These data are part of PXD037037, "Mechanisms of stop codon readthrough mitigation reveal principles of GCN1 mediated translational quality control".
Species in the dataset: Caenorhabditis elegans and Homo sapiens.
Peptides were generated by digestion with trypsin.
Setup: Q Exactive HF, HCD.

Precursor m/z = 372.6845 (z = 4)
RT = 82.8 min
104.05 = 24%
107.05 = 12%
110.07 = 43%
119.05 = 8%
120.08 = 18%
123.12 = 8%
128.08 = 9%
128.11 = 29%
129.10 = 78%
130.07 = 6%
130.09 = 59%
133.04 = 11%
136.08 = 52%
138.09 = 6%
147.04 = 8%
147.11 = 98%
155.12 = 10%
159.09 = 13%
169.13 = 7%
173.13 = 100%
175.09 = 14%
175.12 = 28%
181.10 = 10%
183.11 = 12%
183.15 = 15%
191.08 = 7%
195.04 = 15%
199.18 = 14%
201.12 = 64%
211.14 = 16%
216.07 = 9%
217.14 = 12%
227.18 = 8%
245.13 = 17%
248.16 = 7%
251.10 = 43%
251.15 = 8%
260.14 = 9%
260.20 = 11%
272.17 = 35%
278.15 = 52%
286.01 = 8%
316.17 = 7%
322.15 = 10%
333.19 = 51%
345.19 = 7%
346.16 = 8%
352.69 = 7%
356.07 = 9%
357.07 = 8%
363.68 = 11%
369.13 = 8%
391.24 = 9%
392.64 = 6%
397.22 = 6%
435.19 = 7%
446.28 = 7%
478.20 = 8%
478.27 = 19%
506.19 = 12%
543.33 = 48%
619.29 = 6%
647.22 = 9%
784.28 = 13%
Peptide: DYC[Carbamidomethyl]AHHLISLMK
Chance of being right: 99%
Could also be: none found
Modifications: carbamidomethylation on C3 | Calculated monoisotopic mass: 1486.7061 Da | Explained intensity: 42% | Bond coverage: 6 of 11 | Source protein: NADH dehydrogenase [ubiquinone] 1 beta subcomplex subunit 7 (ndub-7, P90789) | Location: 60-71 | Protein's organism: Caenorhabditis elegans | Neutral mass: 1486.709 Da
Fragment ions: [(147.11, "y1"), (278.15, "y2"), (391.24, "y3"), (478.27, "y4"), (647.22, "b5"), (784.28, "b6"), (129.10, "y1-H2O"), (130.09, "y1-NH3"), (260.14, "y2-H2O"), (251.10, "a2"), (346.16, "int AHH"), (506.19, "int C[Carbamidomethyl]AHH"), (104.05, "imm. M"), (110.07, "imm. H"), (133.04, "imm. C(cam)"), (136.08, "imm. Y")]